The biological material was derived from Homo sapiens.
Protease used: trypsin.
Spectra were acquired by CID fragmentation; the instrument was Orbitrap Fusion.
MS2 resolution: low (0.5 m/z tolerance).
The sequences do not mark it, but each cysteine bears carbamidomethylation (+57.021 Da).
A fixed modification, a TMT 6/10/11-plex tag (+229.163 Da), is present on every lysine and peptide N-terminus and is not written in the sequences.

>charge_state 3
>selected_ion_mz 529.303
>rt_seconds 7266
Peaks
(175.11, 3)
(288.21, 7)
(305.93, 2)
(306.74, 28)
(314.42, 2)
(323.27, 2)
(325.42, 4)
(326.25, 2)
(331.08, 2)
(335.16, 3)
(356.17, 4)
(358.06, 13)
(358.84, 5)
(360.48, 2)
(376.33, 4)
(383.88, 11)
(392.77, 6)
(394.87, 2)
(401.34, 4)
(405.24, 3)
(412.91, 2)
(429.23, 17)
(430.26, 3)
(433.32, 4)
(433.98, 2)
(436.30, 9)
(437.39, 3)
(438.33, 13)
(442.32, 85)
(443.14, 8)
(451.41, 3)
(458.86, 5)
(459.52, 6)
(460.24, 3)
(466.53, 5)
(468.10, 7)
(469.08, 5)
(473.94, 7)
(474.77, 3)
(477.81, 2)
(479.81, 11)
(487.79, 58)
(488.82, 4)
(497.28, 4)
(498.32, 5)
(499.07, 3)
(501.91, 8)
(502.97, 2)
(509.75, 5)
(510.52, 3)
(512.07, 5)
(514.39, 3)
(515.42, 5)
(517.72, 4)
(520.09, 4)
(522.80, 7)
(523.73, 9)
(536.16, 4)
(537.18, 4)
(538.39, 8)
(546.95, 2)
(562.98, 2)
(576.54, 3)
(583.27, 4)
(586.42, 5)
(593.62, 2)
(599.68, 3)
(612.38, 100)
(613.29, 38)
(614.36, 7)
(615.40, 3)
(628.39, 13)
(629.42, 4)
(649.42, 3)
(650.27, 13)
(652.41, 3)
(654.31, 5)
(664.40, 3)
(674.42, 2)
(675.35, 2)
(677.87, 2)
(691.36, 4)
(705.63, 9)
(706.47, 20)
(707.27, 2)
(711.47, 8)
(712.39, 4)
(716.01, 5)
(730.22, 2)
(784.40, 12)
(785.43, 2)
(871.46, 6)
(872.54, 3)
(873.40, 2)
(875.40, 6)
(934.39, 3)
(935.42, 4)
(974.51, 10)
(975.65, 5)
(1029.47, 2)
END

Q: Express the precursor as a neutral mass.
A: Result 1584.887 Da; calc: (m/z − 1.00728) × 3.

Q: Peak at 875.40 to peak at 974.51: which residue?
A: They sit 99.11 apart, and that matches valine (V) (residue mass 99.07).

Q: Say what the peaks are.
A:
612.38: y5
487.79: b7++
613.29: y5 isotope
306.74: y5++
706.47: b11++
429.23: b6-H2O++
628.39: b4 or y11++
438.33: b6++
650.27: b10++
479.81: y8++
974.51: b7
436.30: y7++
523.73: parent-H2O+++
711.47: y6
288.21: y2
875.40: b6
871.46: y7
975.65: b7 isotope
712.39: y6 isotope
401.34: y3
872.54: y7 isotope
175.11: y1

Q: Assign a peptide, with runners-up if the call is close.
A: TPSISCVPNLIR
Match probability: 99%
Alternatives: nothing close

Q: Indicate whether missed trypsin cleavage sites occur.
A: None.

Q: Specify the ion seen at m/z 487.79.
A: m/z 487.79 is identified as b7++, representing the first 7 residues (TPSISCV), charge 2+.

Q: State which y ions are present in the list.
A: y1, y2, y3, y5, y6, y7 and y8.